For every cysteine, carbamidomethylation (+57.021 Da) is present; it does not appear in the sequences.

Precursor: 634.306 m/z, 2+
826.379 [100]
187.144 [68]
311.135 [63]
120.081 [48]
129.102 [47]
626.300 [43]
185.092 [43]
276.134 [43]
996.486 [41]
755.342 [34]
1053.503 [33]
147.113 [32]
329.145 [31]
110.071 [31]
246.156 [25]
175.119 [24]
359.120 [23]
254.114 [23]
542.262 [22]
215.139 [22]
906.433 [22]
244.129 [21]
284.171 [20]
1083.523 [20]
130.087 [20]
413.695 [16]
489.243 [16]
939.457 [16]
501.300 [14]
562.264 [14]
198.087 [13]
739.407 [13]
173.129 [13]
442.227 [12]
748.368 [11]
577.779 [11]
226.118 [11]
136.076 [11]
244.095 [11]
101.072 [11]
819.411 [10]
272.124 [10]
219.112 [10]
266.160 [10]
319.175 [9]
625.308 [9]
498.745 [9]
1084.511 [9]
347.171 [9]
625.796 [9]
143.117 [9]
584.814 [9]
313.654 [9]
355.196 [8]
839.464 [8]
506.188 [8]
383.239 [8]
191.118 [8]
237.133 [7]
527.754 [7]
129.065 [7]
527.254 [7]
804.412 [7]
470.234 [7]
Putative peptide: [Acetyl]-AASGIAEHNEAR
Probability correct: 0.99
Molecular formula: C51H82N18O20; Matched intensity: 48%; Source protein: Uncharacterized protein (DPMN_188703, A0A9D4IA65)
Explained peaks: immonium H = 110.071 | y_1 = 175.119 | b_2 = 185.092 | a_3 = 244.129 | y_2 = 246.156 | b_3-H2O = 254.114 | b_3 = 272.124 | b_4-H2O = 311.135 | b_4 = 329.145 | y_7 2+ = 413.695 | b_5 = 442.227 | y_8 2+ = 470.234 | y_4 = 489.243 | y_9 2+ = 498.745 | y_10 2+ = 542.262 | y_11 2+ = 577.779 | prec-NH3 2+ = 625.796 | y_5 = 626.300 | y_6 = 755.342 | y_7 = 826.379 | y_8 = 939.457 | y_9 = 996.486 | y_10 = 1083.523
Likely interfering peptide: TIFSASCPEKK, charge 2, m/z 634.32; its peaks: y_1 = 147.113 | b_2 = 215.139 | y_4 = 501.300 | y_6 = 748.368 | y_8 = 906.433 | y_9 = 1053.503

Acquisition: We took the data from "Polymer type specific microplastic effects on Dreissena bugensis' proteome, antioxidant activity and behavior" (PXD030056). organism=Dreissena rostriformis bugensis. Conditions of this sample: material: digestive gland. Peptides were produced with trypsin as the protease. Instrument of acquisition: Q Exactive HF-X.